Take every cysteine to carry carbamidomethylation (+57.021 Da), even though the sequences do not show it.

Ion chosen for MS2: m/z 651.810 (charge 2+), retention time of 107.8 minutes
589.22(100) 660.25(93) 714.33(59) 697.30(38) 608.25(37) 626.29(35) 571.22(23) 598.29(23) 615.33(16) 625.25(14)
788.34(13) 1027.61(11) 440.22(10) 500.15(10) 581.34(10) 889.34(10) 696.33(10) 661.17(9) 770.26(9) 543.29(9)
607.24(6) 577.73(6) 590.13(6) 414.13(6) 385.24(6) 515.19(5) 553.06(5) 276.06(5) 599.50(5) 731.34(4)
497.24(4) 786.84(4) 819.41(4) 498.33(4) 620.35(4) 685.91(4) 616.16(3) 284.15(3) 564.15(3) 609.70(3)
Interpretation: WNITGAAPSEWA
Confidence: 99%
Calculated monoisotopic mass: 1301.6041 Da
Explained intensity: 75%
Cleavages seen: 6 of 11
Neutral mass: 1301.605 Da
Residues the ladder does not order: W1-I3, P8-E10, W11-A12
Ions assigned:
* 589.22 = y5
* 660.25 = y6
* 714.33 = b7
* 697.30 = b7-NH3
* 626.29 = b6-NH3
* 571.22 = y5-H2O
* 615.33 = a6
* 625.25 = b6-H2O
* 788.34 = y8
* 1027.61 = b10
* 889.34 = y9
* 696.33 = b7-H2O
* 661.17 = y6 isotope
* 770.26 = y8-H2O
* 590.13 = y5 isotope
* 414.13 = b3
* 515.19 = b4
* 276.06 = y2
* 731.34 = y7
* 497.24 = b4-H2O
* 284.15 = b2-NH3

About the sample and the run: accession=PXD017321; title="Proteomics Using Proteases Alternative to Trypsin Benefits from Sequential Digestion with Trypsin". Sample from Schizosaccharomyces pombe OY26. The study compares proteases alternative to trypsin (elastase, AspN, GluC, chymotrypsin, proteinase K), alone or in sequential digestion with trypsin, for protein identification and sequence coverage in fission yeast whole cell lysates. The runs deposited here are replicate digests of one lysate with AspN or GluC. Sample conditions: strain: oy26; material: whole cell lysate; extract: in-gel digest with GluC. The enzyme used for digestion was Glu-C. Acquisition details: instrument LTQ Orbitrap Elite, fragmentation CID. Fragment m/z values are accurate only to about 0.5.